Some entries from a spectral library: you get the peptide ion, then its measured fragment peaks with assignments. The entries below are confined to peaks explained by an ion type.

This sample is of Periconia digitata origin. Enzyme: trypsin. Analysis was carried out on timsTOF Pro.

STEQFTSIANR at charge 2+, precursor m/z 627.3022
360.1940: 9 <y3+>
446.1840: 9 <b4+>
473.2790: 10 <y4+>
560.3090: 31 <y5+>
565.2530: 9 <a5+>
593.2560: 15 <b5+>
618.7870: 83 <p-NH3++>
661.3590: 93 <y6+>
808.4310: 100 <y7+>
876.4050: 10 <b8-H2O+>
936.4830: 65 <y8+>
1065.5240: 40 <y9+>
Certainty: firm, 99%

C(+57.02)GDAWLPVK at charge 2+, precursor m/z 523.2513
228.1680: 5 <y2-H2O+>
333.0830: 36 <b3+>
343.2290: 55 <y3+>
371.2010: 5 <internal AWL>
373.1450: 7 <internal DAW>
404.1230: 15 <b4+>
430.1710: 8 <internal GDAW>
456.3140: 54 <y4+>
562.2060: 26 <a5+>
590.1970: 31 <b5+>
642.3910: 60 <y5+>
675.2880: 15 <a6+>
703.2750: 44 <b6+>
713.4250: 41 <y6+>
828.4590: 79 <y7+>
885.4730: 87 <y8+>
899.3970: 8 <b8+>
1045.5081: 100 <p+>
Certainty: firm, 99%